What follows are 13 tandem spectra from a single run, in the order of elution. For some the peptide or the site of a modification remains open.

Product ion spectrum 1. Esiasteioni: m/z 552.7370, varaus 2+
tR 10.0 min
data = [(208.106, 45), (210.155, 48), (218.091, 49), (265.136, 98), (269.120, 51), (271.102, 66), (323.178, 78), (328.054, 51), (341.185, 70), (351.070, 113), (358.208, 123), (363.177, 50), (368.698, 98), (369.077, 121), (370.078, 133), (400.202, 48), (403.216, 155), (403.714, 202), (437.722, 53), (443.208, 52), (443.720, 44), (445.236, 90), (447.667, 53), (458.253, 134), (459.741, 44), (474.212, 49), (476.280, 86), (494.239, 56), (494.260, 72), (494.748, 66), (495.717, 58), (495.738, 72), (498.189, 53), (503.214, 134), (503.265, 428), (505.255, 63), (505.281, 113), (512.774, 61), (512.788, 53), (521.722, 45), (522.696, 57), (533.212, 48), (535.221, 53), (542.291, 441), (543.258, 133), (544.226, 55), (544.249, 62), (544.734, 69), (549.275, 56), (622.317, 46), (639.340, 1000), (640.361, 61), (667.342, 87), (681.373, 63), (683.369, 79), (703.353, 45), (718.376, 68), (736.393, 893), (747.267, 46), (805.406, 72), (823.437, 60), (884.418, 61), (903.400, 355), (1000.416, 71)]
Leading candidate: NSS[+79.9663]PPPSPNK (probable) / NS[+79.9663]SPPPSPNK (unlikely)
Modifications: phosphorylation on S3
Mass error: -4.9 ppm
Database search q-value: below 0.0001
Peak labels (top candidate):
| m/z | ion |
|---|---|
| 271.102 | b3-H3PO4 |
| 341.185 | y3-NH3 |
| 351.070 | b3-H2O |
| 358.208 | y3 |
| 368.698 | y7²⁺ |
| 369.077 | b3 |
| 403.216 | y8-H3PO4²⁺ |
| 445.236 | y4 |
| 495.717 | y9²⁺ |
| 542.291 | y5 |
| 544.226 | parent-NH3²⁺ |
| 622.317 | y6-NH3 |
| 639.340 | y6 |
| 718.376 | y7-H2O |
| 736.393 | y7 |
| 747.267 | b7 |
| 805.406 | y8-H3PO4 |
| 903.400 | y8 |

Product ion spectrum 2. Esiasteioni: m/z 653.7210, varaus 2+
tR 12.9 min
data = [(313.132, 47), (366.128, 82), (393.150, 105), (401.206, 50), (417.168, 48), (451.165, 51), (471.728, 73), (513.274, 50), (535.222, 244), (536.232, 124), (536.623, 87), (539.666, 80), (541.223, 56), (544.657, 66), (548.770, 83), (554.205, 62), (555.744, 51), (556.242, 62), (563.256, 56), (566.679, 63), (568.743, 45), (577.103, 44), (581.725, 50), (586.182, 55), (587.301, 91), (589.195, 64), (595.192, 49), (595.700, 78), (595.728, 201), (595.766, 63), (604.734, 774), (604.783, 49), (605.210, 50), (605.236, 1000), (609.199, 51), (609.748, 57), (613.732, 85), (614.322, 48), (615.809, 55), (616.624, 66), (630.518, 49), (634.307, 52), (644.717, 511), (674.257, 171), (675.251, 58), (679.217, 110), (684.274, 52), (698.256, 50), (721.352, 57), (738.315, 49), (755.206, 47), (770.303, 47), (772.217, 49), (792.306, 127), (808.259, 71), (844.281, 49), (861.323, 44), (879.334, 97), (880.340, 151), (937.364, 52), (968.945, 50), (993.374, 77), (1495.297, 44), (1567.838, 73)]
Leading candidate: [-17.0265]-QSHGAAPC[+57.0215]SGGS[+79.9663]Q (probable)
Modifications: cyclisation to pyroglutamate on the N-terminus, carbamidomethylation on C8 and phosphorylation on S12
Mass error: -13.1 ppm
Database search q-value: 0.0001
Peak labels:
| m/z | ion |
|---|---|
| 393.150 | b4 |
| 417.168 | y5-H3PO4 |
| 535.222 | b6 |
| 589.195 | y12-H2O²⁺ |
| 604.734 | parent-H3PO4²⁺ |
| 605.236 | parent-H3PO4²⁺+i |
| 644.717 | parent-H2O²⁺ |
| 674.257 | y7-H3PO4 |
| 755.206 | y7-NH3 |
| 772.217 | y7 |
| 792.306 | b8 |
| 861.323 | b9-H2O |
| 879.334 | b9 |
| 993.374 | b11 |

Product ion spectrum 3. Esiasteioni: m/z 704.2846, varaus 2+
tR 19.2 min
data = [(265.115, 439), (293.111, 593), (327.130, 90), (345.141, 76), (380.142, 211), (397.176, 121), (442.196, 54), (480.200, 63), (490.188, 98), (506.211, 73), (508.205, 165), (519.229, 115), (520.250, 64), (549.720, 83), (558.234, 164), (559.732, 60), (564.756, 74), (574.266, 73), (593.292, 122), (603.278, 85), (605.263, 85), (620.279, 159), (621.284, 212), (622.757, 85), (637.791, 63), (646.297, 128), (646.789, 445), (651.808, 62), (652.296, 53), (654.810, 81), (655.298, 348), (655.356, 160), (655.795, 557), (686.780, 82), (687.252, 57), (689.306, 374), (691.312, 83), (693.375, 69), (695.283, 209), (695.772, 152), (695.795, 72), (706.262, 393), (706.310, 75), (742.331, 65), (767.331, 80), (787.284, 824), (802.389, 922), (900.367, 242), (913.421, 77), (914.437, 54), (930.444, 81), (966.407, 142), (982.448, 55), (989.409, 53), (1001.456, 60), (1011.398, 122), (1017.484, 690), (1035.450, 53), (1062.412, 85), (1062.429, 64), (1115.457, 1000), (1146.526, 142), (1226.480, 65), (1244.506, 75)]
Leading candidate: YESQLS[+79.9663]TNEEK (likely) / YESQLST[+79.9663]NEEK (unlikely)
Peak labels (top candidate):
| m/z | ion |
|---|---|
| 265.115 | a2 |
| 293.111 | b2 |
| 327.130 | int ESQ-H2O |
| 345.141 | int ESQ |
| 380.142 | b3 |
| 490.188 | b4-H2O |
| 506.211 | y8-NH3²⁺ |
| 508.205 | b4 |
| 549.720 | y9-NH3²⁺ |
| 558.234 | y9²⁺ |
| 593.292 | a5 |
| 603.278 | b5-H2O |
| 620.279 | y5 |
| 621.284 | b5 |
| 622.757 | y10²⁺ |
| 655.298 | parent-H3PO4²⁺ |
| 655.795 | parent-H3PO4²⁺+i |
| 689.306 | y6-H3PO4 |
| 695.283 | parent-H2O²⁺ |
| 695.772 | parent-NH3²⁺ |
| 787.284 | y6 |
| 802.389 | y7-H3PO4 |
| 900.367 | y7 |
| 930.444 | y8-H3PO4 |
| 1011.398 | y8-NH3 |
| 1017.484 | y9-H3PO4 |
| 1115.457 | y9 |
| 1146.526 | y10-H3PO4 |
| 1226.480 | y10-H2O |
| 1244.506 | y10 |

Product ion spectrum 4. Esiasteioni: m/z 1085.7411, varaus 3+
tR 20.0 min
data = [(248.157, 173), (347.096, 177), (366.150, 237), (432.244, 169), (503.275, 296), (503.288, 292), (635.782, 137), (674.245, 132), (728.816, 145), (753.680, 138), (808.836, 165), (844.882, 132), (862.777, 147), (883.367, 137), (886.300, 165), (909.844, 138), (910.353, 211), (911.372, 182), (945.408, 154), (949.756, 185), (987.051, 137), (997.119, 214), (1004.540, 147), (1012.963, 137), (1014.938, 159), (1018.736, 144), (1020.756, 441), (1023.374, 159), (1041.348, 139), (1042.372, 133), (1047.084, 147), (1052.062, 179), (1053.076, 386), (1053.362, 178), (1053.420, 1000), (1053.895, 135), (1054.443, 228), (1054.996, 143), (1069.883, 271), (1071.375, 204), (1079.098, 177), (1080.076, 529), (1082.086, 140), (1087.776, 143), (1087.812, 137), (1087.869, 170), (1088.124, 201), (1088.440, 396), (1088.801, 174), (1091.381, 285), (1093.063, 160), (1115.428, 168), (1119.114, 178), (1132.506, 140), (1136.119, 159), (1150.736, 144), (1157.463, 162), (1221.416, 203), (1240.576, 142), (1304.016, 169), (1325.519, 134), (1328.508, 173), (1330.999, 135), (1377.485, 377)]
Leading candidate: SDEENLKEEC[+57.0215]S[+79.9663]STES[+79.9663]TQQEHEDAPSTK (unlikely) / SDEENLKEEC[+57.0215]SS[+79.9663]TES[+79.9663]TQQEHEDAPSTK (unlikely) / SDEENLKEEC[+57.0215]SSTES[+79.9663]T[+79.9663]QQEHEDAPSTK (unlikely) / S[+79.9663]DEENLKEEC[+57.0215]SSTES[+79.9663]TQQEHEDAPSTK (unlikely)
Peak labels (top candidate):
| m/z | ion |
|---|---|
| 248.157 | y2 |
| 432.244 | y4 |
| 503.288 | y5 |
| 945.408 | b8 |
| 1053.076 | parent-H3PO4³⁺ |
| 1080.076 | parent-NH3³⁺ |
| 1091.381 | y18²⁺ |

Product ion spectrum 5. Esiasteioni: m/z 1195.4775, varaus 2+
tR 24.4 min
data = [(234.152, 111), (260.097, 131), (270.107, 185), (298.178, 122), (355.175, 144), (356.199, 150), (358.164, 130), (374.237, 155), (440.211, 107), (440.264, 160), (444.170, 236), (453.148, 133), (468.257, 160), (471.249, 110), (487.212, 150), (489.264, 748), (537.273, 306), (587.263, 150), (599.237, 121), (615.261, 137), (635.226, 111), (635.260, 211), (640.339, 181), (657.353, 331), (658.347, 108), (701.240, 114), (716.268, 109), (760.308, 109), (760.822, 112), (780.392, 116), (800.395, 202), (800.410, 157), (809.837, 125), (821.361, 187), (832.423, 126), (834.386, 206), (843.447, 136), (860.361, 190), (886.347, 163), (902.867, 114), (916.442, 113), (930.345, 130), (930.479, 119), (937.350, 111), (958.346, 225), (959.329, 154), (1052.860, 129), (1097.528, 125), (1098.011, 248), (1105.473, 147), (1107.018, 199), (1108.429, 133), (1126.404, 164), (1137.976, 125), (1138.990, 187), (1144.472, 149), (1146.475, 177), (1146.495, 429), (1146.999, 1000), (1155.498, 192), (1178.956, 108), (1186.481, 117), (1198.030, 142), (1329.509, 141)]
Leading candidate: RES[+79.9663]IS[+79.9663]PQPADSAC[+57.0215]SSPAPSTGK (probable)
Modifications: phosphorylation on S3, phosphorylation on S5 and carbamidomethylation on C13
Mass error: -10.6 ppm
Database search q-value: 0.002
Peak labels:
| m/z | ion |
|---|---|
| 355.175 | b3-H3PO4 |
| 453.148 | b3 |
| 468.257 | b4-H3PO4 |
| 471.249 | y5-H2O |
| 489.264 | y5 |
| 635.260 | b5-H3PO4 |
| 640.339 | y7-NH3 |
| 657.353 | y7 |
| 860.361 | b7-H3PO4 |
| 930.345 | a7 |
| 958.346 | b7 |
| 1108.429 | b9-H2O |
| 1146.495 | parent-H3PO4²⁺ |
| 1146.999 | parent-H3PO4²⁺+i |
| 1186.481 | parent-H2O²⁺ |

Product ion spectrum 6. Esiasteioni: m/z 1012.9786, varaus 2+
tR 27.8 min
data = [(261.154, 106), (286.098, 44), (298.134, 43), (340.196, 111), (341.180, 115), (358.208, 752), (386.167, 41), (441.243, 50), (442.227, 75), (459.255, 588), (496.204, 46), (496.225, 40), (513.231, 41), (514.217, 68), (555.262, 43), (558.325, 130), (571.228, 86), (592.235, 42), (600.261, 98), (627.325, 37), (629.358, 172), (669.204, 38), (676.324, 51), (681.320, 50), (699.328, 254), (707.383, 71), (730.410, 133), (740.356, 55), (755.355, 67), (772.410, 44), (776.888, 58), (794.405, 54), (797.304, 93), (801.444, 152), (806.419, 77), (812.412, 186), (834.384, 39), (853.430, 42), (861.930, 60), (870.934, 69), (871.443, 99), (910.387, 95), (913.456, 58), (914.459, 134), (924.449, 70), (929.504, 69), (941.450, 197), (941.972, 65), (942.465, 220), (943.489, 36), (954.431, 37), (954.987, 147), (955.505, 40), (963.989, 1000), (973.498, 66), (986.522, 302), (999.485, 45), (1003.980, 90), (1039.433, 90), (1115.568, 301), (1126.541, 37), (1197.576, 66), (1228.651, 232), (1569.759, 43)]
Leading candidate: VSES[+79.9663]EGKLEGQATAVTPNK (confident)
Modifications: phosphorylation on S4
Mass error: -1.8 ppm
Peak labels:
| m/z | ion |
|---|---|
| 261.154 | y2 |
| 298.134 | b3-H2O |
| 340.196 | y3-H2O |
| 341.180 | y3-NH3 |
| 358.208 | y3 |
| 386.167 | int EGQA |
| 441.243 | y4-H2O |
| 442.227 | y4-NH3 |
| 459.255 | y4 |
| 514.217 | b5-H3PO4 |
| 558.325 | y5 |
| 571.228 | b6-H3PO4 |
| 629.358 | y6 |
| 669.204 | b6 |
| 699.328 | b7-H3PO4 |
| 707.383 | y14²⁺ |
| 730.410 | y7 |
| 797.304 | b7 |
| 801.444 | y8 |
| 806.419 | y16-H3PO4²⁺ |
| 812.412 | b8-H3PO4 |
| 834.384 | b16²⁺ |
| 870.934 | y17-H3PO4²⁺ |
| 871.443 | y17-H3PO4²⁺+i |
| 910.387 | b8 |
| 914.459 | y18-H3PO4²⁺ |
| 929.504 | y9 |
| 941.450 | b9-H3PO4 |
| 954.431 | y18-H2O²⁺ |
| 963.989 | parent-H3PO4²⁺ |
| 986.522 | y10 |
| 1003.980 | parent-H2O²⁺ |
| 1039.433 | b9 |
| 1115.568 | y11 |
| 1126.541 | b11-H3PO4 |
| 1197.576 | b12-H3PO4 |
| 1228.651 | y12 |
| 1569.759 | b16-H3PO4 |

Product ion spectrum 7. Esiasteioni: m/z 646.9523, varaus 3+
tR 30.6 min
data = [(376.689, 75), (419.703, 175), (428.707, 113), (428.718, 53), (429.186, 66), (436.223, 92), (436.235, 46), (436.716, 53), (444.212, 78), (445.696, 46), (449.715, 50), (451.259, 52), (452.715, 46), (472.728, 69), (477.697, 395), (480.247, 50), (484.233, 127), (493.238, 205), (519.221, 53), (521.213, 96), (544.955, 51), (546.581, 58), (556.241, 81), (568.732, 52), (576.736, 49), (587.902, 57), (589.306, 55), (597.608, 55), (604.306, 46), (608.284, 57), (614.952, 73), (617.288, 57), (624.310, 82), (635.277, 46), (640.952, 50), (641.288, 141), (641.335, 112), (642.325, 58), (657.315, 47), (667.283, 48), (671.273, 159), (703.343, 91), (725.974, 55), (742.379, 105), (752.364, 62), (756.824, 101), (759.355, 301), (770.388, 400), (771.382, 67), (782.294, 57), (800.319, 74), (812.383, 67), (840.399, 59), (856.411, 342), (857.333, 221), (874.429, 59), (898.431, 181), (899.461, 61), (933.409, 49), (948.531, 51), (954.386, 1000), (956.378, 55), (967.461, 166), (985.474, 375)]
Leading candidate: ELVHYQQSPGEDTS[+79.9663]LR (possible) / ELVHYQQSPGEDT[+79.9663]SLR (unlikely)
Peak labels (top candidate):
| m/z | ion |
|---|---|
| 376.689 | b6-H2O²⁺ |
| 428.707 | y8-H3PO4²⁺ |
| 429.186 | int HYQ |
| 449.715 | b7²⁺ |
| 477.697 | y8²⁺ |
| 484.233 | b8-H2O²⁺ |
| 493.238 | b8²⁺ |
| 521.213 | y9²⁺ |
| 556.241 | y4 |
| 576.736 | y10-NH3²⁺ |
| 624.310 | b5-H2O |
| 640.952 | parent-H2O³⁺ |
| 641.288 | parent-NH3³⁺ |
| 642.325 | b5 |
| 671.273 | y5 |
| 742.379 | a6 |
| 752.364 | b6-H2O |
| 759.355 | y7-H3PO4 |
| 770.388 | b6 |
| 782.294 | y6-H2O |
| 800.319 | y6 |
| 856.411 | y8-H3PO4 |
| 857.333 | y7 |
| 898.431 | b7 |
| 954.386 | y8 |
| 967.461 | b8-H2O |
| 985.474 | b8 |

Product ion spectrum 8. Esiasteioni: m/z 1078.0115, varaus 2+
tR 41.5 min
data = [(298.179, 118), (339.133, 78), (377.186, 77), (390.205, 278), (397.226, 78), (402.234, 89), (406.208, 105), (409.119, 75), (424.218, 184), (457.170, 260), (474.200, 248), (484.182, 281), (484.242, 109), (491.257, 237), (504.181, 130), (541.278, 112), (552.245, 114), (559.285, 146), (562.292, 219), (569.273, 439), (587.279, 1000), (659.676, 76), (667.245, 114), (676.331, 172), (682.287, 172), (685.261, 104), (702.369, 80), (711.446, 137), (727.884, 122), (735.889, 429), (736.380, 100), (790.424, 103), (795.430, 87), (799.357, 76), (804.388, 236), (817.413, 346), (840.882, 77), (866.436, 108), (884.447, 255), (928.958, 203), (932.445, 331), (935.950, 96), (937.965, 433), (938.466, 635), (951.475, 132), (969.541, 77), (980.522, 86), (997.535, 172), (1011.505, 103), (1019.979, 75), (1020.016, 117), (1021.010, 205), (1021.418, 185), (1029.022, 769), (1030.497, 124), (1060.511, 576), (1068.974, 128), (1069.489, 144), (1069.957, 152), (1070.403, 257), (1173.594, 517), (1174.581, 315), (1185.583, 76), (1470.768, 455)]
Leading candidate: LS[+79.9663]PGSYPTVIQQQNATSQR (confident)
Modifications: phosphorylation on S2
Mass error: -1.0 ppm
Peak labels:
| m/z | ion |
|---|---|
| 390.205 | y3 |
| 424.218 | b5-H3PO4 |
| 491.257 | y4 |
| 504.181 | b5-H2O |
| 562.292 | y5 |
| 587.279 | b6-H3PO4 |
| 667.245 | b6-H2O |
| 676.331 | y6 |
| 685.261 | b6 |
| 735.889 | y13²⁺ |
| 804.388 | y7 |
| 817.413 | y14²⁺ |
| 884.447 | b9-H3PO4 |
| 928.958 | y17-H2O²⁺ |
| 932.445 | y8 |
| 937.965 | y17²⁺ |
| 938.466 | y17²⁺+i |
| 997.535 | b10-H3PO4 |
| 1029.022 | parent-H3PO4²⁺ |
| 1060.511 | y9 |
| 1069.489 | parent-NH3²⁺ |
| 1173.594 | y10 |
| 1470.768 | y13 |

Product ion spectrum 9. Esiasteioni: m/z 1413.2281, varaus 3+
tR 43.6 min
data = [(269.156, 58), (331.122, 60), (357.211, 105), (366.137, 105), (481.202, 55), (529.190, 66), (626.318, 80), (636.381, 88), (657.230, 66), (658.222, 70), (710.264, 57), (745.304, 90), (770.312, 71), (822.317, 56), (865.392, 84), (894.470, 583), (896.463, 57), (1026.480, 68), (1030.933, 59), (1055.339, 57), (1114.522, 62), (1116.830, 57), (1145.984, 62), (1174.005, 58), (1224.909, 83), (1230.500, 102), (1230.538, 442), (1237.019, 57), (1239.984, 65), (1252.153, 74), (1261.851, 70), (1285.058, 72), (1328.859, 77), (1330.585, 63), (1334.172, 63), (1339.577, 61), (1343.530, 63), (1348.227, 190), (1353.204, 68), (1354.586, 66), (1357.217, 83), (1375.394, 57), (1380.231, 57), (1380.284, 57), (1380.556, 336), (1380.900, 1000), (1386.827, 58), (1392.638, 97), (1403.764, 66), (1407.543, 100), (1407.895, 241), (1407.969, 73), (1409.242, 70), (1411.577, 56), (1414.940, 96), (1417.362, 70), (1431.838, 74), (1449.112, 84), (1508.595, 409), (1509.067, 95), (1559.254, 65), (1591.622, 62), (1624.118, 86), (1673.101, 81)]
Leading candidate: LKDLGHPVEEEDELES[+79.9663]GDQEDEDDES[+79.9663]EDPGKDLDHI (possible)
Peak labels:
| m/z | ion |
|---|---|
| 269.156 | y2 |
| 357.211 | b3 |
| 894.470 | y8 |
| 1174.005 | b21-H3PO4²⁺ |
| 1380.556 | parent-H3PO4³⁺ |
| 1380.900 | parent-H3PO4³⁺+i |
| 1407.543 | parent-NH3³⁺ |

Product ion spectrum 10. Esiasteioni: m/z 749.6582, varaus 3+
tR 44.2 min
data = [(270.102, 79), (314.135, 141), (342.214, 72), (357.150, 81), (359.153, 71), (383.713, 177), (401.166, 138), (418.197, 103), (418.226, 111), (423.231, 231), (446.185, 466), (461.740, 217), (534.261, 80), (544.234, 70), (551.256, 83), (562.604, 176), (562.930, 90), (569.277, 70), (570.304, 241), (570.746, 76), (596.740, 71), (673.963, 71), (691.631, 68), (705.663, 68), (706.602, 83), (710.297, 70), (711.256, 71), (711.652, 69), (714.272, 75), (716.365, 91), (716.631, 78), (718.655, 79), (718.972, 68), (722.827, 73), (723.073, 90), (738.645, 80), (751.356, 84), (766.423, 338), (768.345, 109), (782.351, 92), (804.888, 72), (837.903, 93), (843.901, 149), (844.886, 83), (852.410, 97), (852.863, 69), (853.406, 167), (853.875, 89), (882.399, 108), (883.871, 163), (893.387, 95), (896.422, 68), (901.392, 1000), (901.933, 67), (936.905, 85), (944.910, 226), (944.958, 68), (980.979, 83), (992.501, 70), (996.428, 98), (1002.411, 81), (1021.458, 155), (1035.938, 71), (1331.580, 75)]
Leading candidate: GTEASPPQNNSGSSS[+79.9663]PVFTFR (probable)
Modifications: phosphorylation on S15
Mass error: -5.0 ppm
Peak labels:
| m/z | ion |
|---|---|
| 357.150 | int QNN |
| 359.153 | b4 |
| 383.713 | y6²⁺ |
| 418.226 | y7-H3PO4²⁺ |
| 423.231 | y3 |
| 446.185 | b5 |
| 461.740 | y8-H3PO4²⁺ |
| 551.256 | int PPQNN |
| 570.304 | y4 |
| 766.423 | y6 |
| 768.345 | b8 |
| 852.410 | y16-H3PO4²⁺ |
| 852.863 | y15²⁺ |
| 882.399 | b9 |
| 901.392 | y16²⁺ |
| 944.910 | y17²⁺ |
| 996.428 | b10 |
| 1035.938 | y19-H2O²⁺ |

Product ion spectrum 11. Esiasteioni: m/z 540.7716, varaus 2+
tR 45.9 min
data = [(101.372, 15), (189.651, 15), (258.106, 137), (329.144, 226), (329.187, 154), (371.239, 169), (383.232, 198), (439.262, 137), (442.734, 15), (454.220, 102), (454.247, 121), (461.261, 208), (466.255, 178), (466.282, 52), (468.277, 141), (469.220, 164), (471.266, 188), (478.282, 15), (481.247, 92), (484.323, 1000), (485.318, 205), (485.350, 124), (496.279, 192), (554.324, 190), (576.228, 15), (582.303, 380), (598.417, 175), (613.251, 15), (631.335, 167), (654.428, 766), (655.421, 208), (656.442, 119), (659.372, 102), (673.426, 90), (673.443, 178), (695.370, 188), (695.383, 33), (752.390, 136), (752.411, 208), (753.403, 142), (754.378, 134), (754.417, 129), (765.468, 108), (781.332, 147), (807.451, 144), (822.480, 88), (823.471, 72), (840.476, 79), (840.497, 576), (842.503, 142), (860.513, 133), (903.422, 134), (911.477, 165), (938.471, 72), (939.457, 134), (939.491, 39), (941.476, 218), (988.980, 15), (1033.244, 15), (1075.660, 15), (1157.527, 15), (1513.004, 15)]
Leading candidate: AAGEGLLT[+79.9663]LR (confident)
Modifications: phosphorylation on T8
Mass error: -8.3 ppm
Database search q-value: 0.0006
Peak labels:
| m/z | ion |
|---|---|
| 329.144 | b4 |
| 371.239 | y3-H3PO4 |
| 469.220 | y3 |
| 481.247 | b6-H2O |
| 484.323 | y4-H3PO4 |
| 582.303 | y4 |
| 654.428 | y6-H3PO4 |
| 695.370 | b8-H3PO4 |
| 695.383 | y5 |
| 752.411 | y6 |
| 840.497 | y8-H3PO4 |
| 938.471 | y8 |

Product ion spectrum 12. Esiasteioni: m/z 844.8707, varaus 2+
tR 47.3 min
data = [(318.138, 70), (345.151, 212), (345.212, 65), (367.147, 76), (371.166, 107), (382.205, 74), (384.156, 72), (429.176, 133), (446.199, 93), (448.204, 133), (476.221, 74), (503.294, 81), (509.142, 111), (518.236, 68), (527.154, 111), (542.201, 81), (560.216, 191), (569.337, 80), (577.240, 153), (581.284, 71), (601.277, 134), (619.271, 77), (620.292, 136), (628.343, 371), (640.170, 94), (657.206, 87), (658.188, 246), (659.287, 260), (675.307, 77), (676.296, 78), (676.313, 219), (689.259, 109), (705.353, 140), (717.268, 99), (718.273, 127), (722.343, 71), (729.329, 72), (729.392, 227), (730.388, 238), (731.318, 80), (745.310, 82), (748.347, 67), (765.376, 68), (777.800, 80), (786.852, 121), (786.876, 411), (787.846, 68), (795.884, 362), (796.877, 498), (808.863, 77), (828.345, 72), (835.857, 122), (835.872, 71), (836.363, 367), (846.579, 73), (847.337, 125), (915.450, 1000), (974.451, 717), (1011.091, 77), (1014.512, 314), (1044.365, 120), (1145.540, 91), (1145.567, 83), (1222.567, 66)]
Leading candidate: QS[+79.9663]FTMVADTPENLR (likely) / QSFT[+79.9663]MVADTPENLR (unlikely)
Peak labels (top candidate):
| m/z | ion |
|---|---|
| 527.154 | b4-NH3 |
| 577.240 | b5-H3PO4 |
| 628.343 | y5 |
| 657.206 | b5-H2O |
| 676.313 | b6-H3PO4 |
| 729.392 | y6 |
| 795.884 | parent-H3PO4²⁺ |
| 835.872 | parent-H2O²⁺ |
| 836.363 | parent-NH3²⁺ |
| 915.450 | y8 |
| 1145.567 | y10 |

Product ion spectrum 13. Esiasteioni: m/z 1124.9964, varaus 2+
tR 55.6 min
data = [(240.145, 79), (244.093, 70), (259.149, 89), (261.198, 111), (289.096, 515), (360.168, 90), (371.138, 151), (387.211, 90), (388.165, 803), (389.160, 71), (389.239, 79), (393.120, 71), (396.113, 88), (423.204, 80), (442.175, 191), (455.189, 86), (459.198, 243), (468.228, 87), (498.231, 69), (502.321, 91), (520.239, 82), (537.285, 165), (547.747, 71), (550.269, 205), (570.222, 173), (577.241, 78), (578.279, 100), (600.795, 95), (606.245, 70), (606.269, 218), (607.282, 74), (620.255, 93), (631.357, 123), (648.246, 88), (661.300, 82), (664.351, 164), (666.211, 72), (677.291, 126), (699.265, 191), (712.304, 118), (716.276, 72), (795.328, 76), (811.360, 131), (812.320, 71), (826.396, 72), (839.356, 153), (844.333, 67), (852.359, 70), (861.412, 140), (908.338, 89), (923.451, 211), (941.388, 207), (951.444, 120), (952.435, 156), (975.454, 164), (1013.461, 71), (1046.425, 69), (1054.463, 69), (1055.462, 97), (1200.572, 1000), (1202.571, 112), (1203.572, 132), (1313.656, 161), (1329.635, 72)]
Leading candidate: C[+57.0215]QVAFS[+79.9663]YLPQNDDELELK (confident)
Modifications: carbamidomethylation on C1 and phosphorylation on S6
Mass error: +1.0 ppm
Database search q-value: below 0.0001
Peak labels:
| m/z | ion |
|---|---|
| 289.096 | b2 |
| 360.168 | a3 |
| 371.138 | b3-NH3 |
| 388.165 | b3 |
| 389.239 | y3 |
| 442.175 | b4-NH3 |
| 455.189 | int PQND |
| 459.198 | b4 |
| 502.321 | y4 |
| 600.795 | y10²⁺ |
| 606.269 | b5 |
| 631.357 | y5 |
| 861.412 | y7 |
| 951.444 | b8-H3PO4 |
| 975.454 | y8 |
| 1200.572 | y10 |
| 1313.656 | y11 |

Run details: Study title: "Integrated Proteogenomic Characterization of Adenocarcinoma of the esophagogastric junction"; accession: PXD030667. The analysed material came from Homo sapiens. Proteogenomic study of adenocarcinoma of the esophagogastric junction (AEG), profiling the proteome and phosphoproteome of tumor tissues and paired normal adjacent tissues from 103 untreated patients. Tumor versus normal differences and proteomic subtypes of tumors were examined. Peptides were generated by digestion with trypsin. The experiment used autoflex as its mass spectrometer.